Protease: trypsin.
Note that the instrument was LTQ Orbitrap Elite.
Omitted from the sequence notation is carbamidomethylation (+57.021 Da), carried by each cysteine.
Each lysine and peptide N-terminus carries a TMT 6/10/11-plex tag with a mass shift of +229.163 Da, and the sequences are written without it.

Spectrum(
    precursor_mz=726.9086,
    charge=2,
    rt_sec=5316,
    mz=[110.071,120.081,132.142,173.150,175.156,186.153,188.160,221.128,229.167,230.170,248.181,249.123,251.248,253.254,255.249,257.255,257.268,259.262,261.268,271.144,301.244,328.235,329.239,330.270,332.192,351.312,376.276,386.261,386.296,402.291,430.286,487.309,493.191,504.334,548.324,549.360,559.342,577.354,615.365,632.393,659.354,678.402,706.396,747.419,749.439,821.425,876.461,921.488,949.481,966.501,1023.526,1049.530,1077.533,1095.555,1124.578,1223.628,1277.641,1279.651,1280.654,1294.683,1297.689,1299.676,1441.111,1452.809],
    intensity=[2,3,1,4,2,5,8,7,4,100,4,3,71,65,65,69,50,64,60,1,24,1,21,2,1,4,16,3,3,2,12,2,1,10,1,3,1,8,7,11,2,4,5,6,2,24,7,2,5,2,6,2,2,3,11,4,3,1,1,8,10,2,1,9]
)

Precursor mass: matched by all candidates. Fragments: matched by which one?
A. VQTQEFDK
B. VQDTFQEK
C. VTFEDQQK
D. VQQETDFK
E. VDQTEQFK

C
A count of matched b and y ions gives 4 for A, 4 for B, 14 for C, 4 for D and 4 for E.

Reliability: firm, 99%
What each peak is:
- F immonium, 120.081
- tag ion, 230.170
- a1, 301.244
- b1, 329.239
- y1, 376.276
- a2, 402.291
- b2, 430.286
- y2-NH3, 487.309
- internal TFED, 493.191
- y2, 504.334
- a3, 549.360
- b3-H2O, 559.342
- b3, 577.354
- y3-NH3, 615.365
- y3, 632.393
- a4, 678.402
- b4, 706.396
- y4, 747.419
- b5, 821.425
- y5, 876.461
- a6, 921.488
- b6, 949.481
- y6, 1023.526
- b7, 1077.533
- y7, 1124.578
- precursor, 1452.809